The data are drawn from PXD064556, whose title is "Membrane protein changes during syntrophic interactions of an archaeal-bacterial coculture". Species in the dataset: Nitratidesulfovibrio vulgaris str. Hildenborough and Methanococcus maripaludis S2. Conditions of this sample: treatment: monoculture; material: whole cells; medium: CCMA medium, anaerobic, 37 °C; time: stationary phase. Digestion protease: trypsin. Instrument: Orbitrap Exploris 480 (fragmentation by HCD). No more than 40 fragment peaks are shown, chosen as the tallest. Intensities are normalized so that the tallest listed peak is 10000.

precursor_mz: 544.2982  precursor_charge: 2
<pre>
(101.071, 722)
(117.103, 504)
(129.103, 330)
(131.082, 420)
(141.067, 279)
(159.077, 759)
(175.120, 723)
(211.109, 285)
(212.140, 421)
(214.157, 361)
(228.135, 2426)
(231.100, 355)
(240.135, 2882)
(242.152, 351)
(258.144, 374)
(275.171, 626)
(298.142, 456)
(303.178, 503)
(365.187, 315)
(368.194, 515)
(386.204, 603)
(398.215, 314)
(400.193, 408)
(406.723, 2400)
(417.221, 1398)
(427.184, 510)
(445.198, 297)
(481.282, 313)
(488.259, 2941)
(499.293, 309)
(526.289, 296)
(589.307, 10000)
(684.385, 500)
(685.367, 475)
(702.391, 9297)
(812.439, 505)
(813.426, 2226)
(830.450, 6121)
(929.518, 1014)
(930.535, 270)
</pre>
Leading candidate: GTVQLTANQR
Certainty: very high
Modified residues: none
Mass error: +3.4 ppm
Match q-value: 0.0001
Stretches of unproven order: G1-T2
Ions assigned: 175.12 [y1] | 303.18 [y2] | 417.22 [y3] | 488.26 [y4] | 589.31 [y5] | 702.39 [y6] | 830.45 [y7] | 929.52 [y8] | 159.08 [b2] | 258.14 [b3] | 386.20 [b4] | 499.29 [b5] | 400.19 [y3-NH3] | 684.39 [y6-H2O] | 685.37 [y6-NH3] | 812.44 [y7-H2O] | 813.43 [y7-NH3] | 406.72 [y7-H2O²⁺] | 141.07 [b2-H2O] | 240.14 [b3-H2O] | 368.19 [b4-H2O] | 481.28 [b5-H2O] | 131.08 [a2] | 214.16 [int. QL-CO] | 228.14 [int. VQ] | 242.15 [int. QL] | 101.07 [imm. Q]